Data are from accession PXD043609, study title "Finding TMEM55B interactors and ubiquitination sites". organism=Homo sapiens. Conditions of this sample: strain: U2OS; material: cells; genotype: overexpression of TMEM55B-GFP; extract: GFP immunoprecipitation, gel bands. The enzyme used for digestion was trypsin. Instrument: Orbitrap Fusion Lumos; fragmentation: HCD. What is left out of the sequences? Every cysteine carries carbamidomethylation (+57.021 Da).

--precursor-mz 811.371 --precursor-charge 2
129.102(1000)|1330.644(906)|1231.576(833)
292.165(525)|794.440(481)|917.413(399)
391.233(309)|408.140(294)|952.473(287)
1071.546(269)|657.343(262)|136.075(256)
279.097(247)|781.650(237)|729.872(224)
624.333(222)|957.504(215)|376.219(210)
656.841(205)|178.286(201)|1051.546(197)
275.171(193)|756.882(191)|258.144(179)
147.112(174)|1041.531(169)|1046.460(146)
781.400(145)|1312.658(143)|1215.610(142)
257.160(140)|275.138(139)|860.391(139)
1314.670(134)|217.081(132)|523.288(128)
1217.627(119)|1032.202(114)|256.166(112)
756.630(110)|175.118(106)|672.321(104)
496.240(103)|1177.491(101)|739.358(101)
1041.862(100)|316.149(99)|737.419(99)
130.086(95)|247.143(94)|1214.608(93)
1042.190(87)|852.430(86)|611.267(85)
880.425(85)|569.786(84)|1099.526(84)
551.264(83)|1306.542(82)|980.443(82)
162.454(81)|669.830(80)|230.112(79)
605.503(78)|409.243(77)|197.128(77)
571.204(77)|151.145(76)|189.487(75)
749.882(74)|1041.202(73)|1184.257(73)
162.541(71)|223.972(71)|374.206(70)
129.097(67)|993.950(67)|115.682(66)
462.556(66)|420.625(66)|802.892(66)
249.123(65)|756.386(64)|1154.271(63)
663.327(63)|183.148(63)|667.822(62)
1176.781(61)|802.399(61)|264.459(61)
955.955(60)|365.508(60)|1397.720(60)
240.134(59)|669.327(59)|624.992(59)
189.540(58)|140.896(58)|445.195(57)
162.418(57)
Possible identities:
1) YDEYVNVKDFSDK | very likely, 90%
Modifications: none
Elemental formula: C73H104N16O26
Intensity explained: 21%
From protein: Programmed cell death 6-interacting protein (PDCD6IP, Q8WUM4)
Position in protein: 291-303
Taxon: Homo sapiens
Observed mass: 1620.727 Da
Residues whose order the peaks leave open: Y1-D2, N6-V7, F10-D12
Interpreted peaks:
| m/z | ion |
|---|---|
| 147.112 | y1 +K |
| 496.240 | y4 +FSD |
| 611.267 | y5 +D |
| 739.358 | y6 +K |
| 952.473 | y8 +NV |
| 1051.546 | y9 +V |
| 1214.608 | y10 +Y |
| 672.321 | y11(2+) +E |
| 279.097 | b2 +YD |
| 408.140 | b3 +E |
| 571.204 | b4 +Y |
| 129.102 | y1-18 |
| 130.086 | y1-17 |
| 663.327 | y11-18(2+) |
| 136.075 | imm Y |